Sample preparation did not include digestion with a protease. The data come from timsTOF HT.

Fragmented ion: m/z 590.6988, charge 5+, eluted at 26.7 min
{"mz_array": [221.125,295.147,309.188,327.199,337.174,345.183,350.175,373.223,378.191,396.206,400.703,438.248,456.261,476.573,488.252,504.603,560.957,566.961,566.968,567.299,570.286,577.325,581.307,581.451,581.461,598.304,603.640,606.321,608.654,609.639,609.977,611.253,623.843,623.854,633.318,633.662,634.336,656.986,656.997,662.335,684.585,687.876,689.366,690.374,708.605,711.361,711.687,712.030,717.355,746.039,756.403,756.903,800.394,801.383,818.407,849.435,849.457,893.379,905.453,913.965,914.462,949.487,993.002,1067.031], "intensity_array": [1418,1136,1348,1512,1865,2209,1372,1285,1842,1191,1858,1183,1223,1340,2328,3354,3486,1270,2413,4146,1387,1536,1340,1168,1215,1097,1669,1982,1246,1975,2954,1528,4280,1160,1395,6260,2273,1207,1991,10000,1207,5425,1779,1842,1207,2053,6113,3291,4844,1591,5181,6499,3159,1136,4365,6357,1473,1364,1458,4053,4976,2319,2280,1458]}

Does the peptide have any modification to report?
None.

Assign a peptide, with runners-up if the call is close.
TPKFDQTFSAEWHQWKSTHRRLY (confidence 99%)

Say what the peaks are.
662.335 y15+++, 756.903 y11++ 13C, 849.435 y12++, 687.876 y10++, 756.403 y11++, 914.462 y13++ 13C, 717.355 b6, 818.407 b7, 623.843 y9++, 913.965 y13++, 504.603 y11+++, 800.394 b7-H2O, 609.977 y13+++ 13C, 488.252 PKFD internal, 949.487 y14++, 993.002 y15++, 711.361 y16+++, 609.639 y13+++, 400.703 b7-H2O++, 689.366 a6, 327.199 b3, 905.453 y13-NH3++, 633.318 y14+++, 350.175 b6-H2O++, 309.188 b3-H2O, 373.223 PKF internal, 456.261 b4-H2O, 295.147 b5++, 801.383 b7-NH3